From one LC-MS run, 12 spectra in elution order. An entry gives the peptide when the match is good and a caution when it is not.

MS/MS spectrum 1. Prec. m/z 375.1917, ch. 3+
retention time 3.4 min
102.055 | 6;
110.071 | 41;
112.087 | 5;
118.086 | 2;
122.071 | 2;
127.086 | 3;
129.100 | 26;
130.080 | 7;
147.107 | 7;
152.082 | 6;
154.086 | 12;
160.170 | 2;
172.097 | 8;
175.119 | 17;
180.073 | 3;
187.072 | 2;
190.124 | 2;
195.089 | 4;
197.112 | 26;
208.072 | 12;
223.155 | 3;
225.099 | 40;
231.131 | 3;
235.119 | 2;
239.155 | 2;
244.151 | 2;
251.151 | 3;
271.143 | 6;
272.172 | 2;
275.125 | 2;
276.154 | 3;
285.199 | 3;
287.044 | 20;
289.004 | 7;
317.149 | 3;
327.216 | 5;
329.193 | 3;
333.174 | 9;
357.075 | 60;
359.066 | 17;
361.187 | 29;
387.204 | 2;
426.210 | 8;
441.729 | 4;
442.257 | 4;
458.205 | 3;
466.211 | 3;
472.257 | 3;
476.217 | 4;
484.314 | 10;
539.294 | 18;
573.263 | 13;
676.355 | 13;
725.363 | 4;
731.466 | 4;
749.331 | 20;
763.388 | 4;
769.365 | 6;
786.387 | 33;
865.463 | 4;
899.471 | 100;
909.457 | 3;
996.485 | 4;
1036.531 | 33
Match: unidentified

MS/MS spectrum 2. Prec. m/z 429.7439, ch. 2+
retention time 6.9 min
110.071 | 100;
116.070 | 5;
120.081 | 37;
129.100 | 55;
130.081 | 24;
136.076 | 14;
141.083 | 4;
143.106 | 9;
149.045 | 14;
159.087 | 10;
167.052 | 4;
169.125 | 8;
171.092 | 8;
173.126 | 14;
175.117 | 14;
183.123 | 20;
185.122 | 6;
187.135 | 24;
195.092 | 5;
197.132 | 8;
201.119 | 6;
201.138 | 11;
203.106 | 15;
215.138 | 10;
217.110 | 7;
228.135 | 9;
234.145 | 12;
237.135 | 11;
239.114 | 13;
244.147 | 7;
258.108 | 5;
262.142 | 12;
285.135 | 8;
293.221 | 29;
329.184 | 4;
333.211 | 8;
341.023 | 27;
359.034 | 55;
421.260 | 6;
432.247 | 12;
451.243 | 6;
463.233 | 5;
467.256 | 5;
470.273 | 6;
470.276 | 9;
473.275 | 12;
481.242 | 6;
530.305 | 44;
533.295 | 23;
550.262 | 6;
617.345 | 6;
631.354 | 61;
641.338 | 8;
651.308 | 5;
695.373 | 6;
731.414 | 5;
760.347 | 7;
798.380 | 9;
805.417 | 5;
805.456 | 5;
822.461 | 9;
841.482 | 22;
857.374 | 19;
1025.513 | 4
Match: GGLTGGIQR [leaning]
Interpreted peaks:
110.071 | 100 n/a;
116.070 | 5 n/a;
120.081 | 37 n/a;
129.100 | 55 n/a;
130.081 | 24 n/a;
136.076 | 14 n/a;
141.083 | 4 n/a;
143.106 | 9 n/a;
149.045 | 14 n/a;
159.087 | 10 n/a;
167.052 | 4 n/a;
169.125 | 8 n/a;
171.092 | 8 n/a;
173.126 | 14 n/a;
175.117 | 14 y1;
183.123 | 20 n/a;
185.122 | 6 n/a;
187.135 | 24 n/a;
195.092 | 5 n/a;
197.132 | 8 n/a;
201.119 | 6 n/a;
201.138 | 11 n/a;
203.106 | 15 n/a;
215.138 | 10 n/a;
217.110 | 7 n/a;
228.135 | 9 b3;
234.145 | 12 n/a;
237.135 | 11 n/a;
239.114 | 13 n/a;
244.147 | 7 n/a;
258.108 | 5 n/a;
262.142 | 12 n/a;
285.135 | 8 n/a;
293.221 | 29 n/a;
329.184 | 4 b4;
333.211 | 8 n/a;
341.023 | 27 n/a;
359.034 | 55 n/a;
421.260 | 6 n/a;
432.247 | 12 n/a;
451.243 | 6 n/a;
463.233 | 5 n/a;
467.256 | 5 n/a;
470.273 | 6 n/a;
470.276 | 9 n/a;
473.275 | 12 n/a;
481.242 | 6 n/a;
530.305 | 44 y5;
533.295 | 23 n/a;
550.262 | 6 n/a;
617.345 | 6 n/a;
631.354 | 61 y6;
641.338 | 8 n/a;
651.308 | 5 n/a;
695.373 | 6 n/a;
731.414 | 5 n/a;
760.347 | 7 n/a;
798.380 | 9 n/a;
805.417 | 5 n/a;
805.456 | 5 n/a;
822.461 | 9 n/a;
841.482 | 22 n/a;
857.374 | 19 n/a;
1025.513 | 4 n/a
Further peaks fit a co-eluting peptide: HTIESTFHVSK, 3+, precursor 429.22. Ions: y2 234.145, b2 239.114, y3 333.211, y4 470.273, b4 481.242, y5 617.345, y7 805.417

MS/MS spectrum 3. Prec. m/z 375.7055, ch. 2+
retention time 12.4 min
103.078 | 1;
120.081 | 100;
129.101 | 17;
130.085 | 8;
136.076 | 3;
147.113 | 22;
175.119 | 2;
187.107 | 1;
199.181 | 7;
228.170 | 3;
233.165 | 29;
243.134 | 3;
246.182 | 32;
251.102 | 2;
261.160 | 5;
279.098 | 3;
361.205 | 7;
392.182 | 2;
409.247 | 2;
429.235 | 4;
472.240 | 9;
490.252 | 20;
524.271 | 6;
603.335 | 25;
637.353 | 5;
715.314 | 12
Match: unknown

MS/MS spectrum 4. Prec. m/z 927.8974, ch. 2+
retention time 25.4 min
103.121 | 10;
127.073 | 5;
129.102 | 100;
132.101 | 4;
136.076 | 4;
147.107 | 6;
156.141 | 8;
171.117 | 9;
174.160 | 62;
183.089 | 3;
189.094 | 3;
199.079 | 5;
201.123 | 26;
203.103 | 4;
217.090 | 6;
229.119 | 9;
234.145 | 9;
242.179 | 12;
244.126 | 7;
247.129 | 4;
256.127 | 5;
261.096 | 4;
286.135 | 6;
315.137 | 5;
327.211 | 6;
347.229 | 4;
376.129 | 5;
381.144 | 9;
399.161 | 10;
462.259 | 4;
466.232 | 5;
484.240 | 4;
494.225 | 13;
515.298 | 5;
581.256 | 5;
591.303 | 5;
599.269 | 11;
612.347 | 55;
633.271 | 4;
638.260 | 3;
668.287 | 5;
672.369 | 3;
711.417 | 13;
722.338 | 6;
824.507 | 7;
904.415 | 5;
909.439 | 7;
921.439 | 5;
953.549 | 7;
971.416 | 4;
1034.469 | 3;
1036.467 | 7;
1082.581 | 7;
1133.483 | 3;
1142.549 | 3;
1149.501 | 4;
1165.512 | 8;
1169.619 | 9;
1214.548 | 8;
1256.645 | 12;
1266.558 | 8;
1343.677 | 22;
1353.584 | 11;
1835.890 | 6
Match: unknown

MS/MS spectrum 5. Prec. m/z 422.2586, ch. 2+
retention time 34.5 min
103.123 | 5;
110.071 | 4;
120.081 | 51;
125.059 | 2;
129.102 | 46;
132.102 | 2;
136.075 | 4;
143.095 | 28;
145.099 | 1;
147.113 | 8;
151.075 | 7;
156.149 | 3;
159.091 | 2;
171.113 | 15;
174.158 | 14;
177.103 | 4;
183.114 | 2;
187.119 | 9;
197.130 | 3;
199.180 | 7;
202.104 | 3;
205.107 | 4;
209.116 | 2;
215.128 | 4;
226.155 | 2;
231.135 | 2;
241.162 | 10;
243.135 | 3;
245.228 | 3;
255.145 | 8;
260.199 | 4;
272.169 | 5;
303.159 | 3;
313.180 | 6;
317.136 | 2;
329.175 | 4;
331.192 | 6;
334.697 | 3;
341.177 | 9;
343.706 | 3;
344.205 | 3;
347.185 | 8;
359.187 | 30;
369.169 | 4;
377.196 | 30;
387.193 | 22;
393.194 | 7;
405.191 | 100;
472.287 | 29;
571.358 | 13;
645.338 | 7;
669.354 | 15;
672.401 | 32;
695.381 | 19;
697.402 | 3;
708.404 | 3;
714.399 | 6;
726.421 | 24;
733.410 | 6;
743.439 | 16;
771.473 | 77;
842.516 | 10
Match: unassigned

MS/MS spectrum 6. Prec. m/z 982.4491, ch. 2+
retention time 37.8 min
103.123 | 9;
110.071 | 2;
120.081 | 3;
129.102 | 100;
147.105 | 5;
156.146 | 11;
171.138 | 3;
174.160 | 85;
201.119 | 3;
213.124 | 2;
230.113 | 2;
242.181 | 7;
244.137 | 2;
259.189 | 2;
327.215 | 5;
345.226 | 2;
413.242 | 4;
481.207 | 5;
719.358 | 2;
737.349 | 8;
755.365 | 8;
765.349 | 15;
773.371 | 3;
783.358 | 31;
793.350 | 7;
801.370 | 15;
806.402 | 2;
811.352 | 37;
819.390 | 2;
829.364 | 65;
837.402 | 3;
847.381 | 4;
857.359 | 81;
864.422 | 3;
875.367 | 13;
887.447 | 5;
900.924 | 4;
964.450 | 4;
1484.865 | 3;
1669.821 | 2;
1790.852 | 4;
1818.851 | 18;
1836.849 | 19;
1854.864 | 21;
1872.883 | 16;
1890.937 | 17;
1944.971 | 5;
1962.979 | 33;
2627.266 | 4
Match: unassigned

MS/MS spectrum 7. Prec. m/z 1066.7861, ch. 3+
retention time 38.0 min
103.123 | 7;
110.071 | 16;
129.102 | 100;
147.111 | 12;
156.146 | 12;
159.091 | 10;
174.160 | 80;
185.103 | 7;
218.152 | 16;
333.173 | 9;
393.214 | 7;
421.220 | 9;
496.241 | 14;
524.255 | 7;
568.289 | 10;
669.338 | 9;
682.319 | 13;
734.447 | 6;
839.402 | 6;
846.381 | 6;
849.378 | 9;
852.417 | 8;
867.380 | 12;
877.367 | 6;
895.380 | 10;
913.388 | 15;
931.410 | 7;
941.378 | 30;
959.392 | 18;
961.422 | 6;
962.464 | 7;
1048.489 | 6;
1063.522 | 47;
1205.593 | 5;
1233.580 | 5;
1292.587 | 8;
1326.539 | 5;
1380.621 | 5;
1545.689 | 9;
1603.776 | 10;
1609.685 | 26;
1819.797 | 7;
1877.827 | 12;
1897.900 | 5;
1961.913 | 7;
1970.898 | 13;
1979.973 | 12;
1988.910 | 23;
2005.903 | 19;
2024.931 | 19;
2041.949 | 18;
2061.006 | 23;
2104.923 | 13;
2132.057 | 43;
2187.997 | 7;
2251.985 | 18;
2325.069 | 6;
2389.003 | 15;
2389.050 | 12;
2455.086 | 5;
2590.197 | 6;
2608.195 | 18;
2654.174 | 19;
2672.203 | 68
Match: unassigned

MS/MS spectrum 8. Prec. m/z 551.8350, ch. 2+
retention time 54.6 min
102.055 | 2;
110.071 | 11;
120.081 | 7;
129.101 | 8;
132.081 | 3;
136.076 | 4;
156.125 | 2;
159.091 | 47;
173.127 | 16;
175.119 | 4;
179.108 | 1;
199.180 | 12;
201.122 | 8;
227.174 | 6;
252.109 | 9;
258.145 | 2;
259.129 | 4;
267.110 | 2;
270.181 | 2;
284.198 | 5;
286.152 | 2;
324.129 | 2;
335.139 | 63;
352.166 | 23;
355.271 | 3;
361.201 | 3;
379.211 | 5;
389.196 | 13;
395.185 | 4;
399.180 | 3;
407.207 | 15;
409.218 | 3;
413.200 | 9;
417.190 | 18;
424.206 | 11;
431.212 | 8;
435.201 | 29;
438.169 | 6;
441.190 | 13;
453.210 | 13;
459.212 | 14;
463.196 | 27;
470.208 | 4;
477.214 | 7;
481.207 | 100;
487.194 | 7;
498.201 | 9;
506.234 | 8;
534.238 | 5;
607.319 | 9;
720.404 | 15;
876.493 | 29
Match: ILGVIGFEVR [leaning]
Interpreted peaks:
102.055 | 2 immonium E;
110.071 | 11 n/a;
120.081 | 7 immonium F;
129.101 | 8 n/a;
132.081 | 3 n/a;
136.076 | 4 n/a;
156.125 | 2 n/a;
159.091 | 47 n/a;
173.127 | 16 n/a;
175.119 | 4 y1;
179.108 | 1 n/a;
199.180 | 12 a2;
201.122 | 8 n/a;
227.174 | 6 b2;
252.109 | 9 n/a;
258.145 | 2 n/a;
259.129 | 4 n/a;
267.110 | 2 n/a;
270.181 | 2 n/a;
284.198 | 5 b3;
286.152 | 2 n/a;
324.129 | 2 n/a;
335.139 | 63 n/a;
352.166 | 23 n/a;
355.271 | 3 n/a;
361.201 | 3 n/a;
379.211 | 5 n/a;
389.196 | 13 n/a;
395.185 | 4 n/a;
399.180 | 3 n/a;
407.207 | 15 n/a;
409.218 | 3 n/a;
413.200 | 9 n/a;
417.190 | 18 n/a;
424.206 | 11 n/a;
431.212 | 8 n/a;
435.201 | 29 n/a;
438.169 | 6 n/a;
441.190 | 13 n/a;
453.210 | 13 n/a;
459.212 | 14 n/a;
463.196 | 27 n/a;
470.208 | 4 n/a;
477.214 | 7 n/a;
481.207 | 100 n/a;
487.194 | 7 n/a;
498.201 | 9 n/a;
506.234 | 8 n/a;
534.238 | 5 n/a;
607.319 | 9 y5;
720.404 | 15 y6;
876.493 | 29 y8

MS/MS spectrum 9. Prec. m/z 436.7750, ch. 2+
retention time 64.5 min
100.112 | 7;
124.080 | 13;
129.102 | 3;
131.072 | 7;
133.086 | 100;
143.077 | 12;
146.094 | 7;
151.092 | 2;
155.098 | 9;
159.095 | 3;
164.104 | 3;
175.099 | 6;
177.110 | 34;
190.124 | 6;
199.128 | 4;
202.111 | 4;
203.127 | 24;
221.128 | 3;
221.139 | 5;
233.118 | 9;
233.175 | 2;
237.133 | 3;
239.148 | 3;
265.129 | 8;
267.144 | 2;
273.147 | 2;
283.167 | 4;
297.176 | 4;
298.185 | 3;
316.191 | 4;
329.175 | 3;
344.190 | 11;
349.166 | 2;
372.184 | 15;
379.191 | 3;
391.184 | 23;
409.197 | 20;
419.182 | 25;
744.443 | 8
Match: KTNRVVR [doubtful] or KGSLVGRR [doubtful]
The fragments do not clearly separate these candidates.
Interpreted peaks under the best match:
100.112 | 7 n/a;
124.080 | 13 n/a;
129.102 | 3 n/a;
131.072 | 7 n/a;
133.086 | 100 n/a;
143.077 | 12 n/a;
146.094 | 7 n/a;
151.092 | 2 n/a;
155.098 | 9 n/a;
159.095 | 3 n/a;
164.104 | 3 n/a;
175.099 | 6 n/a;
177.110 | 34 n/a;
190.124 | 6 n/a;
199.128 | 4 n/a;
202.111 | 4 n/a;
203.127 | 24 n/a;
221.128 | 3 n/a;
221.139 | 5 n/a;
233.118 | 9 n/a;
233.175 | 2 n/a;
237.133 | 3 n/a;
239.148 | 3 n/a;
265.129 | 8 n/a;
267.144 | 2 n/a;
273.147 | 2 n/a;
283.167 | 4 n/a;
297.176 | 4 n/a;
298.185 | 3 n/a;
316.191 | 4 n/a;
329.175 | 3 n/a;
344.190 | 11 b3;
349.166 | 2 n/a;
372.184 | 15 n/a;
379.191 | 3 n/a;
391.184 | 23 n/a;
409.197 | 20 n/a;
419.182 | 25 n/a;
744.443 | 8 y6

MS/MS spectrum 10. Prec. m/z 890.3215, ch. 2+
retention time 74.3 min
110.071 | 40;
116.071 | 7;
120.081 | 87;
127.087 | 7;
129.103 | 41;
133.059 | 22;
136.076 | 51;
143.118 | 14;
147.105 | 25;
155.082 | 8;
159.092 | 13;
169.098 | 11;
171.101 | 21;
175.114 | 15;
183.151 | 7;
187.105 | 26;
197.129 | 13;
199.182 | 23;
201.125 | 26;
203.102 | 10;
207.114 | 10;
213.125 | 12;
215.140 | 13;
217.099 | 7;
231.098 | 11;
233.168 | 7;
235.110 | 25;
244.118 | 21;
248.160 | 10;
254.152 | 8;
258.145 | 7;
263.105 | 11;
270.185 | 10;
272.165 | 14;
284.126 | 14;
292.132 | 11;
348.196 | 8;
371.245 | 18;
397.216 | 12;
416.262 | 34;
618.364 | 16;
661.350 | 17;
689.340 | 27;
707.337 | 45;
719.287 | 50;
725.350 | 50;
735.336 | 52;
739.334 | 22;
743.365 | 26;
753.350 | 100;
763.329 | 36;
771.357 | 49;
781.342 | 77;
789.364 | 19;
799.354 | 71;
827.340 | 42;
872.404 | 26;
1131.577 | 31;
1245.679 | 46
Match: no confident match

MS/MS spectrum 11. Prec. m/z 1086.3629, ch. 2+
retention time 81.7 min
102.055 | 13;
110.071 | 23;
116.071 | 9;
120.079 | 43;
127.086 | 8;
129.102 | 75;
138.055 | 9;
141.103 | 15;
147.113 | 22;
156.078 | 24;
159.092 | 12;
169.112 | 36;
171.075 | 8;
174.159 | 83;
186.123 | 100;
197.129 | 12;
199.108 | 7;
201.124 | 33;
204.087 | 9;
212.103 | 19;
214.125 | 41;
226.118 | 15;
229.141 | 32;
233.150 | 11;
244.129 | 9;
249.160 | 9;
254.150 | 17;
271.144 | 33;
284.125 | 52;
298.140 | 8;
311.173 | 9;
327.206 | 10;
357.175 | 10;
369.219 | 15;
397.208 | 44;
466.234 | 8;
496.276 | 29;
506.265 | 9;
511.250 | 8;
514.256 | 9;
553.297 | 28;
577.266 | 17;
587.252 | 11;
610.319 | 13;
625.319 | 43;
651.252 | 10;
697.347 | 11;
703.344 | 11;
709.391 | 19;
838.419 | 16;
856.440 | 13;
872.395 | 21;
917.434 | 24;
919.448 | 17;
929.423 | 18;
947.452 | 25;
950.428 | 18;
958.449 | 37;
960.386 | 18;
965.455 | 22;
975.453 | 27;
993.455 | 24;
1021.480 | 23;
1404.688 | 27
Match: unassigned

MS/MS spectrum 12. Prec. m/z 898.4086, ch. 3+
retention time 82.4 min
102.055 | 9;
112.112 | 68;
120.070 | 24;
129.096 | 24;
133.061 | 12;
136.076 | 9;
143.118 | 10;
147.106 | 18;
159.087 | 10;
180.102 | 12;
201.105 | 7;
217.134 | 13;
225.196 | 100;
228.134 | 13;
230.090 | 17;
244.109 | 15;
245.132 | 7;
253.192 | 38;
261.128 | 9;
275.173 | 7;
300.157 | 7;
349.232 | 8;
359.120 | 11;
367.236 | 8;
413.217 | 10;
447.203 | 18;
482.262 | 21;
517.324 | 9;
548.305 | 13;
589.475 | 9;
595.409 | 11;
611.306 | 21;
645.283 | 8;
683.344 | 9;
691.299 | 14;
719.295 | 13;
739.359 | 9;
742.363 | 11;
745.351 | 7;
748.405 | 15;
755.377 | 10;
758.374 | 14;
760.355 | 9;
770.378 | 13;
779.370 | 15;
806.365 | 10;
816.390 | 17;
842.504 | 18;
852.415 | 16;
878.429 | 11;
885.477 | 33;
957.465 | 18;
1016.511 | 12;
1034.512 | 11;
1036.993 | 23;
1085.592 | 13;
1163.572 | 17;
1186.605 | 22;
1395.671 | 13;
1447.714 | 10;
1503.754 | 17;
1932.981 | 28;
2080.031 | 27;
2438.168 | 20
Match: not identified

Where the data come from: The protease here was trypsin.